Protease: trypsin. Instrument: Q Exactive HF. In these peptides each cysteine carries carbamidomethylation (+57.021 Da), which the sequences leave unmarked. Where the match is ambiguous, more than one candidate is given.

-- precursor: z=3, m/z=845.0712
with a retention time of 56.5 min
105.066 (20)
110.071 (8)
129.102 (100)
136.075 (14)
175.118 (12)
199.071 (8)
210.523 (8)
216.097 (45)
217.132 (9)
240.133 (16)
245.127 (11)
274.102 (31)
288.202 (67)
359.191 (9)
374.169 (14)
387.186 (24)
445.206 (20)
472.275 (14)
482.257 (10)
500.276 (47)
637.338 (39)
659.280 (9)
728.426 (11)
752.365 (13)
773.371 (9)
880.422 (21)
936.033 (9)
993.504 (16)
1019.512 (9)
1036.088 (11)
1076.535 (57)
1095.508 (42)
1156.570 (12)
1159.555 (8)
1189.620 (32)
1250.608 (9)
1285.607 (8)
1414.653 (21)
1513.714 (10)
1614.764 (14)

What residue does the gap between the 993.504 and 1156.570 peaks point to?
The peaks are 163.066 apart, matching tyrosine (Y) with residue mass 163.063.

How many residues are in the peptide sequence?
21 amino acid residues.

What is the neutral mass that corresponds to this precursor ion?
Subtract 1.00728 from the m/z and multiply the result by 3: 2532.192 Da.

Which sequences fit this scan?
SQKPFEAMTVEEYLQDHPDLR
Conf.: 99%

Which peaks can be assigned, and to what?
ion	m/z
y1+	175.118
y2+	288.202
y4+	500.276
y5+	637.338
y6+	752.365
y7+	880.422
y8+	993.504
y9+	1156.570
y10+	1285.607
y11+	1414.653
y12+	1513.714
y13+	1614.764
y18++	1095.508
y19++	1159.555
y19+++	773.371
b2+	216.097
b2-NH3+	199.071
PF-CO internal	217.132
PF internal	245.127
PFE internal	374.169
PFEA internal	445.206
imm H	110.071
imm Y	136.075